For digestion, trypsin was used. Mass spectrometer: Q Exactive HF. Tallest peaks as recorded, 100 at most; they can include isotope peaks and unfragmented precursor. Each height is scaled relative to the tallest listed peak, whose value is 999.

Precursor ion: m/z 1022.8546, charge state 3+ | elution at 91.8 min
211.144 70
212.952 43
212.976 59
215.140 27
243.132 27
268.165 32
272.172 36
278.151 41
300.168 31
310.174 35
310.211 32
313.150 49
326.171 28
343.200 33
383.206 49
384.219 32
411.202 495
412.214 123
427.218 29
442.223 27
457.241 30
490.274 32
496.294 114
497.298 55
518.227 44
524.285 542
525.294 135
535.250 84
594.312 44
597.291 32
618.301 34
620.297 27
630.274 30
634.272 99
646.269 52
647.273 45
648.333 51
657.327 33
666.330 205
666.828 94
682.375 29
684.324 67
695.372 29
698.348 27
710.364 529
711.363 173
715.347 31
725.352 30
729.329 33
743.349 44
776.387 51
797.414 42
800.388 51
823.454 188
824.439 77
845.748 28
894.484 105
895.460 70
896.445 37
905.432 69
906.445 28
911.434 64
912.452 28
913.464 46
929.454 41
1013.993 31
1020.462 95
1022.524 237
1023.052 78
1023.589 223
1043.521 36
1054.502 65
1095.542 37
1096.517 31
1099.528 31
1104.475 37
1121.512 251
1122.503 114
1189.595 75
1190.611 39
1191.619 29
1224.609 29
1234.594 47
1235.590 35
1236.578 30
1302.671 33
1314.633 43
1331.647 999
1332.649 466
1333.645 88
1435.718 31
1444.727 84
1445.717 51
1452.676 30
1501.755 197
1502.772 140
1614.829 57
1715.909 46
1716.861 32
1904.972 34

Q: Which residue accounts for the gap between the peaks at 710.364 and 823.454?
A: Peak-to-peak difference 113.090; matches leucine or isoleucine (L/I), residue mass 113.084.

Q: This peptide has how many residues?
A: It contains 26 residues.

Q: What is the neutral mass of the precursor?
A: Multiplying (m/z − 1.00728) by 3 gives a neutral mass of 3065.542 Da.

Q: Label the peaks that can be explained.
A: 278.151 y2 +MK; 535.250 y4 +QE; 648.333 y5 +I; 776.387 y6 +Q; 905.432 y7 +E; 1020.462 y8 +D; 1121.512 y9 +T; 1234.594 y10 +I; 1331.647 y11 +P; 666.330 y11 2+; 1444.727 y12 +L; 1501.755 y13 +G; 1614.829 y14 +L; 1715.909 y15 +T; 411.202 b3 +(-17.03)-QLW; 524.285 b4 +L; 710.364 b5 +W; 823.454 b6 +L; 894.484 b7 +A; 518.227 y4-NH3; 1104.475 y9-NH3; 1314.633 y11-NH3; 657.327 y11-H2O 2+; 913.464 y16-H2O 2+; 1013.993 y18-NH3 2+; 383.206 a3; 496.294 a4; 211.144 internal LP; 215.140 internal TL; 268.165 internal GLP; 272.172 internal LW-CO; 300.168 internal LW; 427.218 internal PITD; 497.298 a4 13C; 525.294 b4 13C; 666.828 y11 2+ 13C; 711.363 b5 13C; 1235.590 y10 13C; 1332.649 y11 13C; 1333.645 y11 13C2; 1502.772 y13 13C

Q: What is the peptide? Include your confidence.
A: (-17.03)-QLWLWLAEAEQTLGLPITDEQIQEMK
Est. probability: 99%